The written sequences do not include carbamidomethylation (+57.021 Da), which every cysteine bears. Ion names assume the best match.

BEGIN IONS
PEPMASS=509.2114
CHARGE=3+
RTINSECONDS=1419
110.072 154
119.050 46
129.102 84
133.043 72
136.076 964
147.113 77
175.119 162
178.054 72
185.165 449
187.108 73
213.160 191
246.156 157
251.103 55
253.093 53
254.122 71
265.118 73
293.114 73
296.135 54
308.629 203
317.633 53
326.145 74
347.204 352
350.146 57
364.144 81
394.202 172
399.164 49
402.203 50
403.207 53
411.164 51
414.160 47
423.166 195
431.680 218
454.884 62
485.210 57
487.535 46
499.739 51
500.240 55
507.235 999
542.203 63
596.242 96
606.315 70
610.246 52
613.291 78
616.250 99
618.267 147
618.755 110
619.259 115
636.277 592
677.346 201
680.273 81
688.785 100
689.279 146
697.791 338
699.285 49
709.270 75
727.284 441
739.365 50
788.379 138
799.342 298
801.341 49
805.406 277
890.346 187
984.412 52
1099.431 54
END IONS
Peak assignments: y1 175.12, y2 246.16, y3 347.20, y4 507.24, y4²⁺ 254.12, y5 636.28, y6 799.34, y8 984.41, y10²⁺ 618.76, y12²⁺ 697.79, b5 542.20, b7 727.28, b7²⁺ 364.14, b8 890.35, y5-H2O 618.27, y10-NH3²⁺ 610.25, y12-H2O²⁺ 688.79, y12-NH3²⁺ 689.28, b7-H2O 709.27, a7 699.29, internal-HD 253.09, internal-YE-CO 265.12, internal-YE 293.11, internal-GTH 296.14, internal-GTHD 411.16, Imm-H 110.07, Imm-C(cam) 133.04, Imm-Y 136.08, y10²⁺ isotope 619.26
Putative peptide: MGTHDGQYECTAR
Estimated confidence: 99%
PTMs: only the fixed ones
Molecular formula: C60H92N20O23S2
Calculated monoisotopic mass: 1524.6086 Da
Precursor mass error: +2.5 ppm
Matched intensity: 62%
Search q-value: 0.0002
Organism: Pristionchus pacificus

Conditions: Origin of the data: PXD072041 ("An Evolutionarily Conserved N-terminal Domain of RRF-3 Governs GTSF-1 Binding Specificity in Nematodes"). Organisms in this study: Caenorhabditis briggsae and Pristionchus pacificus. Sample details: material: whole animals (gravid adults); genotype: wild type; treatment: IgG control (rabbit IgG); time: adult; extract: immunoprecipitation. The sample was digested using trypsin. Spectra were acquired by HCD fragmentation; the instrument was Q Exactive Plus.